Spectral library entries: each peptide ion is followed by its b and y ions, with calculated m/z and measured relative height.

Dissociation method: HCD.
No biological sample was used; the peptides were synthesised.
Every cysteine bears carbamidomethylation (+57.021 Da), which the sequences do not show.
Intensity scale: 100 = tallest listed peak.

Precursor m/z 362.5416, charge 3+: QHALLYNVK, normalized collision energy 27
  147.113|29 y1
  246.181|31 y2
  262.147|6 y4++
  266.125|23 b2
  318.689|3 y5++
  337.162|59 b3
  360.224|43 y3
  450.246|47 b4
  523.287|100 y4
  563.330|14 b5
  636.372|21 y5
  749.456|3 y6
  820.493|3 y7

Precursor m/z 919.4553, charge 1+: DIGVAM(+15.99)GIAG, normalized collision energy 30
  147.076|9 y2
  229.118|29 b2
  286.140|81 b3
  385.208|49 b4
  456.245|59 b5
  464.217|23 y5
  535.254|30 y6
  603.281|39 b6
  660.302|100 b7
  773.386|35 b8

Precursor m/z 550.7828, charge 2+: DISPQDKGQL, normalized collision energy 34
  132.102|14 y1
  229.118|64 b2
  316.150|20 b3
  393.211|100 y7++
  436.727|22 y8++
  445.277|12 y4
  560.304|22 y5
  688.362|16 y6
  785.415|54 y7
  841.405|2 b8
  872.447|30 y8
  969.464|4 b9

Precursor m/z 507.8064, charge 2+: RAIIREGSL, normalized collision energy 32
  132.102|50 y1
  219.134|30 y2
  276.155|8 y3
  305.711|30 b5++
  341.230|25 b3
  370.232|25 b6++
  398.743|7 b7++
  442.259|53 b8++
  454.314|46 b4
  561.299|9 y5
  674.383|43 y6
  787.467|58 y7
  858.504|100 y8

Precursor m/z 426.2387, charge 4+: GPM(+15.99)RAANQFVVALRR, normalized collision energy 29
  155.081|9 b2
  175.119|45 y1
  229.613|4 b4++
  258.174|5 y4++
  265.131|7 b5++
  300.650|8 b6++
  307.708|23 y5++
  331.220|2 y2
  357.243|43 y6++
  357.671|9 b7++
  368.221|2 y9+++
  421.701|2 b8++
  430.777|100 y7++
  458.218|5 b4
  467.613|12 y12+++
  494.806|55 y8++
  515.341|6 y4
  516.624|42 y13+++
  529.255|5 b5
  548.975|3 y14+++
  551.828|39 y9++
  587.346|7 y10++
  600.292|12 b6
  614.410|5 y5
  714.335|6 b7

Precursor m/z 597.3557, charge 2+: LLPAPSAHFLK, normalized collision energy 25
  227.175|8 b2
  395.265|1 b4
  400.227|16 y7++
  435.745|2 y8++
  484.272|100 y9++
  540.814|3 y10++
  799.446|22 y7
  870.483|2 y8
  967.536|22 y9

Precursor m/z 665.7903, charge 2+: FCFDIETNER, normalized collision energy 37
  175.119|27 y1
  304.162|5 y2
  308.106|54 b2
  418.204|7 y3
  455.175|1 b3
  519.252|41 y4
  570.202|4 b4
  648.295|51 y5
  761.379|77 y6
  876.406|71 y7
  1023.474|100 y8
  1183.505|9 y9

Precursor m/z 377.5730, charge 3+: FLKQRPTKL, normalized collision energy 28
  132.102|10 y1
  260.197|3 y2
  261.160|7 b2
  337.211|2 b5++
  371.732|8 y6++
  435.780|100 y7++
  458.297|5 y4
  492.322|51 y8++
  500.309|9 b8++
  614.398|6 y5
  673.414|1 b5
  742.457|26 y6
  870.552|3 y7